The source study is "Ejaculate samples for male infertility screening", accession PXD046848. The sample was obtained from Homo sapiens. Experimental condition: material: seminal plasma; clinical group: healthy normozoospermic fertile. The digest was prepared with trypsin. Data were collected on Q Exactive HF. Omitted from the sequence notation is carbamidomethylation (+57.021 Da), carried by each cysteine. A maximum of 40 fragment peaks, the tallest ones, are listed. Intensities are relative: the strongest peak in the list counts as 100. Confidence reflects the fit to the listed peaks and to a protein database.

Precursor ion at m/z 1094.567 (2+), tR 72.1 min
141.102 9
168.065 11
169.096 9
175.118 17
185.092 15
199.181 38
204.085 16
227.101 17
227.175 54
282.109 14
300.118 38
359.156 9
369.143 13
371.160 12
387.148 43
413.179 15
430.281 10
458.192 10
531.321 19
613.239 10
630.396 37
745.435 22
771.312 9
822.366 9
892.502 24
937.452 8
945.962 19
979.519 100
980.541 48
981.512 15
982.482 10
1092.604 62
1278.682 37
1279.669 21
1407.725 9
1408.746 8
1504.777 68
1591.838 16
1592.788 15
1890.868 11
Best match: LLAPSDSPEWLSFDVTGVVR (very high, 99%)
Modifications: none
Elemental formula: C100H154N24O31
Monoisotopic mass: 2187.1212 Da
Cleavages seen: 12 of 19
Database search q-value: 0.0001
Source protein: Transforming growth factor beta-1 proprotein (TGFB1, P01137)
Residues: 186-205
Protein's organism: Homo sapiens
Stretches of unproven order: P4-S7, F13-D14, G17-V19
Marked peaks:
ion	m/z
y1 +R	175.118
y4 +GVV	430.281
y5 +T	531.321
y6 +V	630.396
y8 +FD	892.502
y9 +S	979.519
y10 +L	1092.604
y11 +W	1278.682
y12 +E	1407.725
y13 +P	1504.777
y17²⁺	945.962
b2 +LL	227.175
y17-NH3²⁺	937.452
a2	199.181
AP-CO internal	141.102
AP internal	169.096
PS internal	185.092
PE internal	227.101
PSD-H2O internal	282.109
PSD internal	300.118
PSDS internal	387.148
PEW internal	413.179